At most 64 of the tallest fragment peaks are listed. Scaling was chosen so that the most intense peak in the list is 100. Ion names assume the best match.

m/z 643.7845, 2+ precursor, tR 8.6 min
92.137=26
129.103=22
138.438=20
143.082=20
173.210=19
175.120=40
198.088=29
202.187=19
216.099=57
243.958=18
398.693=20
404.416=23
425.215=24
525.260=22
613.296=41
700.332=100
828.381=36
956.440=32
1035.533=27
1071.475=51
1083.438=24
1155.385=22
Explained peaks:
mz,ion
175.120,y1
425.215,y3
613.296,y5
700.332,y6
828.381,y7
956.440,y8
1071.475,y9
216.099,b2
198.088,b2-H2O
Assignment: NTDQQSTSSYR (99%)
Modifications: none
Chemical formula: C50H79N17O23
Error: +0.8 ppm
Cleavages seen: 7 of 10
Order not shown by the fragments: N1-T2, T7-S8, S9-Y10

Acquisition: Protease used: trypsin. These are HCD spectra.